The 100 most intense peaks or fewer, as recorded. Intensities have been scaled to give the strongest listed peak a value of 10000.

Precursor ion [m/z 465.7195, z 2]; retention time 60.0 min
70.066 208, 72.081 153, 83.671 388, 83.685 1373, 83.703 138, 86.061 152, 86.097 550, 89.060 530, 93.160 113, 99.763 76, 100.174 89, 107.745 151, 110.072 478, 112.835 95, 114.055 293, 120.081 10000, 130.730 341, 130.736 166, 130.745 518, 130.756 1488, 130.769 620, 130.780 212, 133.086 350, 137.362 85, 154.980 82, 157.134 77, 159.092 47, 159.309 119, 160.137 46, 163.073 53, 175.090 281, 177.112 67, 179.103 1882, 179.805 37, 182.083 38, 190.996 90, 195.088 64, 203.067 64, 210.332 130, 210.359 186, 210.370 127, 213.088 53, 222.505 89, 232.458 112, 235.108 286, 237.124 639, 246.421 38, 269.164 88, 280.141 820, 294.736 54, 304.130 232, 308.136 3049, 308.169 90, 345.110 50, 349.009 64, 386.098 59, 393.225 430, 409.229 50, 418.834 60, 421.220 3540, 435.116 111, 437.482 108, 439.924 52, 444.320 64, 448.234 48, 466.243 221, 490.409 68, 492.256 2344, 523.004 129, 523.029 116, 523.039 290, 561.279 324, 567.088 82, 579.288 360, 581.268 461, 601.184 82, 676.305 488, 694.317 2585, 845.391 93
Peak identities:
m/z 86.061: a1
m/z 86.097: immonium L/I
m/z 110.072: immonium H
m/z 114.055: b1
m/z 120.081: immonium F
m/z 195.088: internal-GH
m/z 203.067: internal-SD
m/z 237.124: y2
m/z 280.141: a3
m/z 308.136: b3
m/z 308.169: internal-GHL
m/z 393.225: a4
m/z 421.220: b4
m/z 492.256: b5
m/z 561.279: b6-H2O
m/z 579.288: b6
m/z 676.305: b7-H2O
m/z 694.317: b7
Top hit: (ac)-AGHLASDFA
Match probability: 99%
Also possible: nothing close
Mods: acetylation on the N-terminus | Precursor mass error: +0.2 ppm | Explained intensity: 66% | Bonds covered: 6 of 8 | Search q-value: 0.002

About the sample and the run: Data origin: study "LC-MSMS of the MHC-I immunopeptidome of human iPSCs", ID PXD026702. The sample is from Homo sapiens. Recorded for this sample: strain: Fibro-iPSC; material: cells; treatment: untreated; extract: MHC class I immunoprecipitation (W6/32). No digest: the peptides were measured without adding a protease. Mass spectrometer used: Q Exactive HF.